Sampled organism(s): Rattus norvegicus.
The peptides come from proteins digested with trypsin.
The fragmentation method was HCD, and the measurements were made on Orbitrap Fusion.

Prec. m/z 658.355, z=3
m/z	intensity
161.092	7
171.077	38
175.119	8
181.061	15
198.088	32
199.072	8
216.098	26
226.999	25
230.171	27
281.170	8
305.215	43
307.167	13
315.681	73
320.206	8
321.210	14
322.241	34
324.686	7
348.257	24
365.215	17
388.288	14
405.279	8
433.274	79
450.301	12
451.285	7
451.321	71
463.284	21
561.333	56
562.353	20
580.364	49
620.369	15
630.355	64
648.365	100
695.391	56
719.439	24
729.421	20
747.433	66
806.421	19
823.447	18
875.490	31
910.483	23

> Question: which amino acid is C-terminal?
Lysine (K).

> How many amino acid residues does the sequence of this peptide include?
12 residues long.

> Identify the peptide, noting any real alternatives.
(tmtpro)-QQSVQSTSQDEK(tmtpro) (0.99)

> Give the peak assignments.
198.088  int. QS-H2O
216.098  int. QS
305.215  intact tag
405.279  a1
433.274  b1
451.321  y1
561.333  b2
562.353  y2-H2O
580.364  y2
620.369  a3
630.355  b3-H2O
648.365  b3
695.391  y3
719.439  a4
729.421  b4-H2O
747.433  b4
806.421  y4-NH3
823.447  y4
875.490  b5
910.483  y5

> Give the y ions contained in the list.
y1, y2, y3, y4 and y5.

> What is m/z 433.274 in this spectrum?
m/z 433.274, ion b1, the first residue (Q), charge 1+.

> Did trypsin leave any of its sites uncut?
None present.

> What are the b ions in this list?
b1, b2, b3, b4 and b5.